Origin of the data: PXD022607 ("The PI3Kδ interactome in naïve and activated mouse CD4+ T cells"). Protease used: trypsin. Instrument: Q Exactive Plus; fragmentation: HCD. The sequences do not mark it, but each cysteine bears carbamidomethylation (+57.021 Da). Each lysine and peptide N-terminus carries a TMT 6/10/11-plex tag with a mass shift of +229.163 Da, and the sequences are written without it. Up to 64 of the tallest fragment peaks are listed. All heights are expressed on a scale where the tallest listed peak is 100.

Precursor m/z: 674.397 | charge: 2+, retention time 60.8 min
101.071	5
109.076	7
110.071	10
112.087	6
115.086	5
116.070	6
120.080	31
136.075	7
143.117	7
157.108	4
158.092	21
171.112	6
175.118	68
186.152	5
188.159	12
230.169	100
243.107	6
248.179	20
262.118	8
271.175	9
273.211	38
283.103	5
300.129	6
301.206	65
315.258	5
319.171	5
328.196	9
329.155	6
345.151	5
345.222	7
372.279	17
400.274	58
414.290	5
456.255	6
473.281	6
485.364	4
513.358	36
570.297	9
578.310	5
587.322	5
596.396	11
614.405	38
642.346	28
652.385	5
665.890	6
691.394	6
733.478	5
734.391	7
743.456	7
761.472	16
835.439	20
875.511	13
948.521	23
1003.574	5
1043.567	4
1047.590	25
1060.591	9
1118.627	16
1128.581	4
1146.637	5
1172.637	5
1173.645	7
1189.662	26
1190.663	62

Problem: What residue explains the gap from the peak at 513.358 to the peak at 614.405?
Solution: The separation is 101.047, consistent with threonine (T) at residue mass 101.048.

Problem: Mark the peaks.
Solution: 175.118 (y(1) +R); 345.222 (y(3) +GL); 473.281 (y(4) +Q); 587.322 (y(5) +N); 734.391 (y(6) +F); 835.439 (y(7) +T); 948.521 (y(8) +I); 1047.590 (y(9) +V); 301.206 (b(1) +A); 400.274 (b(2) +V); 513.358 (b(3) +I); 614.405 (b(4) +T); 761.472 (b(5) +F); 875.511 (b(6) +N); 1003.574 (b(7) +Q); 1060.591 (b(8) +G); 157.108 (y(1)-H2O); 158.092 (y(1)-NH3); 271.175 (y(2)-NH3); 328.196 (y(3)-NH3); 456.255 (y(4)-NH3); 570.297 (y(5)-NH3); 596.396 (b(4)-H2O); 743.456 (b(5)-H2O); 1043.567 (b(8)-NH3); 273.211 (a(1)); 372.279 (a(2)); 485.364 (a(3)); 733.478 (a(5)); 665.890 (parent-NH3²⁺); 143.117 (int(GL-CO)); 171.112 (int(GL)); 243.107 (int(NQ)); 262.118 (int(FN)); 300.129 (int(NQG)); 101.071 (immonium Q); 112.087 (immonium R-NH3); 120.080 (immonium F); 230.169 (tag ion)

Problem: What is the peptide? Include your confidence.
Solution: AVITFNQGLR [0.99]

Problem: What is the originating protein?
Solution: Acetyl-coenzyme A synthetase 2-like, mitochondrial (Acss1, Q99NB1), residues 208 to 217.

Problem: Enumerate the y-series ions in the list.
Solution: y1, y3, y4, y5, y6, y7, y8 and y9.